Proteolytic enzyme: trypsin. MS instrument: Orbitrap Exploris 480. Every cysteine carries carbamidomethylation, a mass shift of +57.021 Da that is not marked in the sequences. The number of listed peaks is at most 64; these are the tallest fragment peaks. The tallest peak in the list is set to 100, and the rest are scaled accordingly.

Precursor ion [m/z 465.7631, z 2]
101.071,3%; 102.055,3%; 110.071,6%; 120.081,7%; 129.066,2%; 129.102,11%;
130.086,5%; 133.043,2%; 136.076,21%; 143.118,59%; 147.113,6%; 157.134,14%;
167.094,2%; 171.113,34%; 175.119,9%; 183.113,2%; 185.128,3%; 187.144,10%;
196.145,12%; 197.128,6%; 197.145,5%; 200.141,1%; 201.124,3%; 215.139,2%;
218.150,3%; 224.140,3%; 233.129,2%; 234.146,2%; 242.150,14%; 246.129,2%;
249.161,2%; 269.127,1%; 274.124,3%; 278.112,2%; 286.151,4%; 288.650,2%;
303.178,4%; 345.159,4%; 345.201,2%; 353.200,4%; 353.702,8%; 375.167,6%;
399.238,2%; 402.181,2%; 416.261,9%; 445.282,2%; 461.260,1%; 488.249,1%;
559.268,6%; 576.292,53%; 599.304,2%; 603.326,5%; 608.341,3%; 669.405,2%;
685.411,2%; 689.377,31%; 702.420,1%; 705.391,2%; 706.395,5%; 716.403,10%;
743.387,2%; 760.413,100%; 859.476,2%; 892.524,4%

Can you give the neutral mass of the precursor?
Result 929.512 Da; calc: (m/z − 1.00728) × 2.

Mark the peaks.
y1 175.12
y2 303.18
y3 416.26
y4 576.29
y4++ 288.65
y5 689.38
y6 760.41
y7 859.48
b2 171.11
b3 242.15
y2-NH3 286.15
y3-NH3 399.24
y4-NH3 559.27
y6-NH3 743.39
b3-H2O 224.14
a2 143.12
int. AI-CO 157.13
int. AI 185.13
int. IC-CO 246.13
int. IC 274.12
int. AIC 345.16
int. CLQ 402.18
imm. Q 101.07
imm. C(cam) 133.04

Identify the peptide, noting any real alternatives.
AVAICLQR
Match confidence: 99%

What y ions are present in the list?
y1, y2, y3, y4, y5, y6 and y7.

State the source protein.
Mitochondrial protein PET191 (PET191, Q02772), residues 11 to 18.

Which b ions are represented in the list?
b2 and b3.